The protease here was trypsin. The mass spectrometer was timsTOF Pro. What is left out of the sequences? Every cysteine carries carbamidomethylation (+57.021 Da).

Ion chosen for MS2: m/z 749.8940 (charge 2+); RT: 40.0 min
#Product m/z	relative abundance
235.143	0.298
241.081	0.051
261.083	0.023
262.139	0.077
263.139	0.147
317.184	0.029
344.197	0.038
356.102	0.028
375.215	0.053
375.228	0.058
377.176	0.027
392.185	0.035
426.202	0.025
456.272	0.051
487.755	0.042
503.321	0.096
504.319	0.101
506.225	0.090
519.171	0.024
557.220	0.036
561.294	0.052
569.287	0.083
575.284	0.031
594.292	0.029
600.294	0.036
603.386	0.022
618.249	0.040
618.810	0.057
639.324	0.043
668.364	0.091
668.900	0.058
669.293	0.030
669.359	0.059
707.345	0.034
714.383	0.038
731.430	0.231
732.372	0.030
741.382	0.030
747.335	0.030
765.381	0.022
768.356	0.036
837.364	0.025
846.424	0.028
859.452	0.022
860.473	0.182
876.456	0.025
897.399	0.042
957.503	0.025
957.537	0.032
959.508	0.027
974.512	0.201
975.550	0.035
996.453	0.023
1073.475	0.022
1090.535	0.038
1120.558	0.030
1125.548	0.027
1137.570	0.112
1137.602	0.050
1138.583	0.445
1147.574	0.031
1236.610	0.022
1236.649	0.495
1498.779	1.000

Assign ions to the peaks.
  262.139 y2 +DK
  375.228 y3 +I
  503.321 y4 +K
  731.430 y6 +EV
  860.473 y7 +E
  974.512 y8 +N
  487.755 y8 2+
  1137.570 y9 +Y
  569.287 y9 2+
  1236.649 y10 +V
  668.364 y11 2+ +V
  263.139 b2 +YV
  639.324 b5 +VYN
  768.356 b6 +E
  897.399 b7 +E
  996.453 b8 +V
  957.503 y8-NH3
  1120.558 y9-NH3
  344.197 b3-H2O
  235.143 a2
  741.382 parent-NH3 2+
  1498.779 parent
  506.225 internal-VYNE

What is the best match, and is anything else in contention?
- YVVYNEEVKIDK (99%)

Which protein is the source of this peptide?
S9 family peptidase (BKM63_04385, A0A1J7CCD4), residues 94 to 105.

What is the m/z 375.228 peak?
The peak at m/z 375.228 belongs to y3, i.e. the last 3 residues (IDK), charge 1+.

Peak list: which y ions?
y2, y3, y4, y6, y7, y8, y9, y10 and y11.